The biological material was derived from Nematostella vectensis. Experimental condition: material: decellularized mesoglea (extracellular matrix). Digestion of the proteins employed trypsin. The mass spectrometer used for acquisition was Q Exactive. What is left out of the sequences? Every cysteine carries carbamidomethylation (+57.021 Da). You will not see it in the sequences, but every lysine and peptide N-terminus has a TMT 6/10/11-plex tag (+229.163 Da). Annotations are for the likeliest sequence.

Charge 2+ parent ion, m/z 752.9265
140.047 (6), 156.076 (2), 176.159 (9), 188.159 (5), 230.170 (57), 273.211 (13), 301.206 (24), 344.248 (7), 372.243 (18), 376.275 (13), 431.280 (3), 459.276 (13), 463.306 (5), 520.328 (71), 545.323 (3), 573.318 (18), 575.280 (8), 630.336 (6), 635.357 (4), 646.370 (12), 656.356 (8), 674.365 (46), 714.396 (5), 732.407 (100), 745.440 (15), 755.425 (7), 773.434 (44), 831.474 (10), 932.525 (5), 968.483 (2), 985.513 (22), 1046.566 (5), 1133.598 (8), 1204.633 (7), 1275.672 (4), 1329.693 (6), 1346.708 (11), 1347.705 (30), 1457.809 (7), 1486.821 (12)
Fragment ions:
intact tag	230.170
a1+	273.211
b1+	301.206
a2+	344.248
b2+	372.243
y1+	376.275
a3+	431.280
b3+	459.276
y2+	463.306
y3+	520.328
a4+	545.323
b4+	573.318
y4+	635.357
a5+	646.370
b5-H2O+	656.356
b5+	674.365
y5-H2O+	714.396
y5+	732.407
a6+	745.440
b6-H2O+	755.425
b6+	773.434
y6+	831.474
y7+	932.525
b8-NH3+	968.483
b8+	985.513
y8+	1046.566
y9+	1133.598
y10+	1204.633
Top candidate: AASNTVPDGSK (very strong, 99%)
Elemental formula: C58[13C]8H111N15[15N]2O22 | Monoisotopic mass: 1503.8299 Da | Mass error: +5.7 ppm | Bond coverage: 10 of 10 | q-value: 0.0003 | Organism: Nematostella vectensis | Observed mass: 1503.838 Da | Order not fixed by the main ion series: none